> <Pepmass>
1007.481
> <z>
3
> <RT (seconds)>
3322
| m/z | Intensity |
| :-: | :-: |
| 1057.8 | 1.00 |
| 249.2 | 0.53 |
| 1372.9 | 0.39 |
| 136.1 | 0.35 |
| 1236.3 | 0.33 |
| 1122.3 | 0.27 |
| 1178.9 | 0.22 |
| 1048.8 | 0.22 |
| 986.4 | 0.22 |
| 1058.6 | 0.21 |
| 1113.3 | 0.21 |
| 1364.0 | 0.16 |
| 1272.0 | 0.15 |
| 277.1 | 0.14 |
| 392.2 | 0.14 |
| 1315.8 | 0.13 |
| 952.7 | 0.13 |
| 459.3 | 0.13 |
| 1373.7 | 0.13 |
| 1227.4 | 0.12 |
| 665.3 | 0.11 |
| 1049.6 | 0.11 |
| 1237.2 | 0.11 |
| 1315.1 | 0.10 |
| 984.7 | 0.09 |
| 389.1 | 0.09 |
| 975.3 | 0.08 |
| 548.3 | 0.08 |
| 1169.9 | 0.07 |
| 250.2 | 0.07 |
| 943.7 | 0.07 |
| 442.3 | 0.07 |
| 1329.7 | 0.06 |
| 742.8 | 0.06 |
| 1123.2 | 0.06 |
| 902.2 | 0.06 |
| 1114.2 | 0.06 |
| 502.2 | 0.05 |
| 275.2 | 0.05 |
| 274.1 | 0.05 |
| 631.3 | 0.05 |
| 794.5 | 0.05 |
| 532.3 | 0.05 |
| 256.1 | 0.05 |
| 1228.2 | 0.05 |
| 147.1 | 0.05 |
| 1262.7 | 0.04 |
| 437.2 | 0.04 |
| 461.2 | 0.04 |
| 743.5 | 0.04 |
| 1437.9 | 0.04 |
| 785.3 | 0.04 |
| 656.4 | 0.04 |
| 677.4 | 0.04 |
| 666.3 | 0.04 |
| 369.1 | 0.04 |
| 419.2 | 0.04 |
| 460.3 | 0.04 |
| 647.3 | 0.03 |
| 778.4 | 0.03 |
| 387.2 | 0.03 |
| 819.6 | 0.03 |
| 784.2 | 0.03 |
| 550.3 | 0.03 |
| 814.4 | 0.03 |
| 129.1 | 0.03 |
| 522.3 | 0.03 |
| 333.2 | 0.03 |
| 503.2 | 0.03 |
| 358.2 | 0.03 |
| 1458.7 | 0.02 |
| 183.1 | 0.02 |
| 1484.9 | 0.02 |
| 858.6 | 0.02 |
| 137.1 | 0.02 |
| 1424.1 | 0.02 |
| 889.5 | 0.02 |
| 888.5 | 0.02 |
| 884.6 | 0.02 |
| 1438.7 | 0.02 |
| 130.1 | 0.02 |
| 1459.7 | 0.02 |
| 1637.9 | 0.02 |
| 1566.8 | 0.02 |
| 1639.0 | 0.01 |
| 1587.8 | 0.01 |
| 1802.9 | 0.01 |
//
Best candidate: unidentified
Neutral mass: 3019.421 Da

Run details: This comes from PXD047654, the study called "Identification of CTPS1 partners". The sample analysed here came from Homo sapiens. GFP-Trap agarose pull-down from NP-40 lysates, on-bead trypsin/LysC digestion, C18 StageTip desalting; nanoLC C18 (50 cm) 100 min gradient, Orbitrap Fusion, HCD with ion trap MS2, Sequest HT search. Enzymatic digestion was performed using trypsin. Mass spectrometer: Orbitrap Fusion. Fragmentation method: HCD. Fragment m/z values are accurate only to about 0.5.